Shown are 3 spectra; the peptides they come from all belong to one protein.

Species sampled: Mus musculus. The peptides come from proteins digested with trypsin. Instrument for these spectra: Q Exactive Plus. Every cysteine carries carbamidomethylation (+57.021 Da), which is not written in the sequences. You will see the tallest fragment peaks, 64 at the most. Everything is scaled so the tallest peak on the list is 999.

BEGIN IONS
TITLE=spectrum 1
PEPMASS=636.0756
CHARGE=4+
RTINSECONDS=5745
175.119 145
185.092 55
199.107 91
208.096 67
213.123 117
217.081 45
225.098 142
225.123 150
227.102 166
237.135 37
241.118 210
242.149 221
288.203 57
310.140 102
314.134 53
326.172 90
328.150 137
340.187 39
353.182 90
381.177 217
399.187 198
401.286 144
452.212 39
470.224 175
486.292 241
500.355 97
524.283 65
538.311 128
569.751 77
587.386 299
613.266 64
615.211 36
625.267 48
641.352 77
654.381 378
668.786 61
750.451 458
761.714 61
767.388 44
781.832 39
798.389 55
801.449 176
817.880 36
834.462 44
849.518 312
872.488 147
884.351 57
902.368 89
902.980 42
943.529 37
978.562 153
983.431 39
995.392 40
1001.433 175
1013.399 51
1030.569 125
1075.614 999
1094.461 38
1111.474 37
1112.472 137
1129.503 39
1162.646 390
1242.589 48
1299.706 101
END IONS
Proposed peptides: {"IQTDTCHSTVVHSPEVYSVIIR": 0.99}
Fragment assignments: 175.119: y1 | 288.203: y2 | 401.286: y3 | 500.355: y4 | 587.386: y5 | 750.451: y6 | 849.518: y7 | 978.562: y8 | 1075.614: y9 | 538.311: y9^2+ | 1162.646: y10 | 1299.706: y11 | 767.388: y20^3+ | 242.149: b2 | 641.352: y11-H2O^2+ | 834.462: y15-H2O^2+ | 902.980: y16-H2O^2+ | 225.123: b2-NH3 | 326.172: b3-NH3 | 185.092: int. SP | 199.107: int. PE-CO | 217.081: int. TD | 225.098: int. HS | 227.102: int. PE | 237.135: int. VH | 314.134: int. SPE

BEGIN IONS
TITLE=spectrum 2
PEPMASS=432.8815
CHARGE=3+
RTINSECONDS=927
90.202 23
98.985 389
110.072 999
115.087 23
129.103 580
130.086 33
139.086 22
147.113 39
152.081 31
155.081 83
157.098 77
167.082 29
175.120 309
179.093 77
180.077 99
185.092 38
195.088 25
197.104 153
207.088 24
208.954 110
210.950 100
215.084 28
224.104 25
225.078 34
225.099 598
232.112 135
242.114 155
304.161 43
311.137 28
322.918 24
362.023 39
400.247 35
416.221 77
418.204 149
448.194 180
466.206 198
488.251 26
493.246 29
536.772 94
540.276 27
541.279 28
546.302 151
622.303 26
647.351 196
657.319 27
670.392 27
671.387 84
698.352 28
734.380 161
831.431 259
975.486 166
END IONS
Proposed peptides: {"HSPGSPSTKNER": 0.99}
Fragment assignments: 175.120: y1 | 304.161: y2 | 418.204: y3 | 546.302: y4 | 647.351: y5 | 734.380: y6 | 831.431: y7 | 416.221: y7^2+ | 975.486: y9 | 488.251: y9^2+ | 536.772: y10^2+ | 225.099: b2 | 466.206: b5 | 207.088: b2-H2O | 448.194: b5-H2O | 197.104: a2 | 155.081: int. PG | 157.098: int. SP-CO | 167.082: int. SP-H2O | 185.092: int. SP | 224.104: int. SPG-H2O | 242.114: int. SPG | 657.319: int. PSTKNE | 110.072: Imm-H

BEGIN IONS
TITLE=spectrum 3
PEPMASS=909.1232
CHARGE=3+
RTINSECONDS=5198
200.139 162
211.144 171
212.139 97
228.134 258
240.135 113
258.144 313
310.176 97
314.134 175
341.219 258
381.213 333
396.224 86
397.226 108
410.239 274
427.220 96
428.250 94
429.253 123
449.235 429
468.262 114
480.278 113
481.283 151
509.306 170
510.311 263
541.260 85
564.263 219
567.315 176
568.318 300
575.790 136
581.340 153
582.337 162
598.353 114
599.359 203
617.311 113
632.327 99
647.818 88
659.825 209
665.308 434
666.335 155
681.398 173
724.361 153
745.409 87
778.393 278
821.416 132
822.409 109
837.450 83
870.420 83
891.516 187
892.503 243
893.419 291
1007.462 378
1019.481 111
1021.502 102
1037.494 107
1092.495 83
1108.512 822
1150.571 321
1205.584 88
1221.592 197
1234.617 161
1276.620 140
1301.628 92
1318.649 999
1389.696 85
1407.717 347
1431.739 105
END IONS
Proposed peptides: {"VGTPTDIHSEKELPITNDITDSSQK": 0.99}
Fragment assignments: 449.235: y4 | 564.263: y5 | 665.308: y6 | 778.393: y7 | 893.419: y8 | 1007.462: y9 | 1108.512: y10 | 1221.592: y11 | 1318.649: y12 | 659.825: y12^2+ | 1431.739: y13 | 1021.502: y18^2+ | 1234.617: y22^2+ | 258.144: b3 | 821.416: b8 | 1037.494: b10 | 647.818: b12^2+ | 1407.717: b13 | 1301.628: y12-NH3 | 240.135: b3-H2O | 1019.481: b10-H2O | 1276.620: b12-H2O | 1389.696: b13-H2O | 211.144: int. LP | 314.134: int. PTD | 427.220: int. PTDI | 541.260: int. PITND

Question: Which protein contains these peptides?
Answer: Ankyrin-2 (Ank2, Q8C8R3).